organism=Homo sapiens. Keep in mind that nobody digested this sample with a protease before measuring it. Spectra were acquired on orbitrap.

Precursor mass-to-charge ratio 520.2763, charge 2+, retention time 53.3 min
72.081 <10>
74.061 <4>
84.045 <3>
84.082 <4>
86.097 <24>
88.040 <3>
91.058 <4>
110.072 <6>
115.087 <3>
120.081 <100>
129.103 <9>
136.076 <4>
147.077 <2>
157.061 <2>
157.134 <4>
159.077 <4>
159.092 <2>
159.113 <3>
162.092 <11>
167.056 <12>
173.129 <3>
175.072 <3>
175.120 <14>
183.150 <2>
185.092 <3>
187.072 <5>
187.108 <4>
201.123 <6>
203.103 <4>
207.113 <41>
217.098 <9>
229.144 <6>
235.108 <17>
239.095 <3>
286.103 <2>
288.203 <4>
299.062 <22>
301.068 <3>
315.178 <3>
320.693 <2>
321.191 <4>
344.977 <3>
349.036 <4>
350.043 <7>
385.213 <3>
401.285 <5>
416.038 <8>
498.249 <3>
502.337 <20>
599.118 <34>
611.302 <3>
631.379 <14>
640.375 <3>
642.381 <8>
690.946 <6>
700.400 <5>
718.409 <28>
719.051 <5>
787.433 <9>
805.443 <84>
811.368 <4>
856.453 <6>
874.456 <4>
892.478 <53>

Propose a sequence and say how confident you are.
FSSSETLLR [almost certain]

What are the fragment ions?
mz,ion
74.061,imm(T)
84.045,imm(E-H2O)
86.097,imm(L/I)
120.081,imm(F)
147.077,int(SS-CO)
157.061,int(SS-H2O)
175.072,int(SS)
175.120,y1
207.113,a2
217.098,b2-H2O
235.108,b2
288.203,y2
401.285,y3
502.337,y4
631.379,y5
700.400,y6-H2O
718.409,y6
787.433,y7-H2O
805.443,y7
874.456,y8-H2O
892.478,y8

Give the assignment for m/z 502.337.
The m/z 502.337 peak is y4, meaning the last 4 residues (TLLR), charge 1+.

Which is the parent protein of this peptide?
Putative inactive neutral ceramidase B (ASAH2B, P0C7U1), residues 17 to 25.

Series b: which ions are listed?
b2.

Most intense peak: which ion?
The peak at m/z 120.081 comes from imm(F), that is, the immonium ion of phenylalanine.